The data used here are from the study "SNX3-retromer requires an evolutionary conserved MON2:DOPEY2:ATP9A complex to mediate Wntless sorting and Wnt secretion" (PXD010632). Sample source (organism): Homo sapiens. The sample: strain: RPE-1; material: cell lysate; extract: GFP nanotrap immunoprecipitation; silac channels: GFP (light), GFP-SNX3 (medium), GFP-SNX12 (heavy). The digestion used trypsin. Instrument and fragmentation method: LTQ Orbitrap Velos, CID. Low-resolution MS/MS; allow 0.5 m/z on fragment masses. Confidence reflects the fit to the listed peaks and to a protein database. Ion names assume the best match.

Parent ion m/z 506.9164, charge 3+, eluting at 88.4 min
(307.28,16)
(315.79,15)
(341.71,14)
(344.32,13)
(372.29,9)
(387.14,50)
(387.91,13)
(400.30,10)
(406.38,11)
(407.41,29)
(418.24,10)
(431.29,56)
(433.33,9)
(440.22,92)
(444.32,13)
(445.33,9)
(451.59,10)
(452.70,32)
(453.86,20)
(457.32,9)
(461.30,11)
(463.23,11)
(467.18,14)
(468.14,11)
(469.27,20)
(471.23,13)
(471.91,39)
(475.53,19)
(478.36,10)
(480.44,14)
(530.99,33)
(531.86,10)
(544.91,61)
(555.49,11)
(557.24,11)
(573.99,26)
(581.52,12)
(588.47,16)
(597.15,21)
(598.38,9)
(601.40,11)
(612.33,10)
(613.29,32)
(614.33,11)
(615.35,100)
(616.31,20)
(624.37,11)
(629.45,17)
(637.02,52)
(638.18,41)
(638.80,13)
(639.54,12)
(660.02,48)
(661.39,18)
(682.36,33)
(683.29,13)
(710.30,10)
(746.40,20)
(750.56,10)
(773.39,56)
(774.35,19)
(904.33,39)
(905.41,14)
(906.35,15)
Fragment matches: 431.29 y3, 615.35 y5, 746.40 y6, 906.35 y7, 613.29 b5, 307.28 b5^2+, 773.39 b6, 387.14 b6^2+, 904.33 b7, 452.70 b7^2+, 544.91 b9^2+, 588.47 b10^2+, 614.33 b5 isotope, 616.31 y5 isotope, 774.35 b6 isotope, 905.41 b7 isotope
Best hit: HAYLQC[Carbamidomethyl]MLASYR[Label:13C(6)]
Conf.: 99%
Formula: C60[13C]6H101N19O18S2; Theoretical neutral mass: 1517.7215 Da; Precursor mass error: +3.9 ppm; Cleavages seen: 5 of 11; Protein: Stalled ribosome sensor GCN1 (GCN1, Q92616); Location: 444-455; Taxon: Homo sapiens; Order not fixed by the main ion series: H1-Q5, L8-A9, Y11-R12